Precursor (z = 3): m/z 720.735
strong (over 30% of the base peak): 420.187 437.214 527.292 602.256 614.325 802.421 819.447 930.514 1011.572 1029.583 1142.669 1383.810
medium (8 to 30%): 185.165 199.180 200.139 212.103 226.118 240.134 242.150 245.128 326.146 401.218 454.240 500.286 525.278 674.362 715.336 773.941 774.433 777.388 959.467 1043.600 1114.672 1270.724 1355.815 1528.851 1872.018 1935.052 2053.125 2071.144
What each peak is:
internal-KA	200.139
internal-PN	212.103
internal-LQ	242.150
internal-PNN	326.146
internal-PNNK	454.240
internal-PNNKA	525.278
b5	527.292
y6	614.325
b6	674.362
b13^2	773.941
y7	777.388
b7	802.421
b8	930.514
b9-H2O	1011.572
b9	1029.583
a10	1114.672
b10	1142.669
b11	1270.724
a12	1355.815
b12	1383.810
b13-H2O	1528.851
b16	1872.018
b18-H2O	2053.125
b18	2071.144
Best candidate: LARADFQKVLQLYPNNKAA (0.99)
Mods: none | Explained intensity: 65% | Cleavages seen: 11 of 18 | Source protein: Peptidyl-prolyl cis-trans isomerase FKBP4 (FKBP4, Q02790) | Position in protein: 371-389 | Organism: Homo sapiens | Termini: one end was not made by the enzyme

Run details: Organism: Homo sapiens. For digestion, Glu-C was used. The instrument was Q Exactive. The software merged each recognised isotope cluster into one peak at charge 1.